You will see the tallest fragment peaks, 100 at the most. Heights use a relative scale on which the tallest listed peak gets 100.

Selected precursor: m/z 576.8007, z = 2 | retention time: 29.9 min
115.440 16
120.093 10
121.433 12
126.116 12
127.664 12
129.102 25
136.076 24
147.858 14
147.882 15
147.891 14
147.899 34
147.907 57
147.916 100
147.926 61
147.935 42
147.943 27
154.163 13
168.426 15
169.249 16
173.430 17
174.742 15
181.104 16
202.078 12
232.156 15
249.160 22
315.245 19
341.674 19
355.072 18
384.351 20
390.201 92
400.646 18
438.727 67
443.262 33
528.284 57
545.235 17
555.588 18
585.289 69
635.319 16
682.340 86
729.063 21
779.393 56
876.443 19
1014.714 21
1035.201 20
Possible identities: {"LYPPPPPEDK": "favoured"}
Peak labels: y5 = 585.289, y6 = 682.340, y6++ = 341.674, y7 = 779.393, y7++ = 390.201, y8 = 876.443, y8++ = 438.727, y1-H2O = 129.102, a2 = 249.160, immonium Y = 136.076

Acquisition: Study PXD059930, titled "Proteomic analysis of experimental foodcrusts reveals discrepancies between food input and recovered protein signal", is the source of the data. Salmon, beef fat and beetroot were mixed in 20% steps (21 mixtures), cooked repeatedly in ceramic vessels and the charred foodcrust was sampled after the 1st, 5th and 9th cooking and after 52 days of burial. Proteomics tested how well the recovered proteins reflect the food input. This deposit holds a few food reference runs and a foodcrust run. Foodcrust extracted in 6 M GuHCl, reduced/alkylated (TCEP/CAA), SP3 bead clean-up, trypsin digestion, C18 ZipTip desalting; nanoLC C18 on Orbitrap Fusion, positive mode DDA top12, HCD. Cleavage enzyme: trypsin. Fragmentation by HCD; spectra measured on Orbitrap Fusion.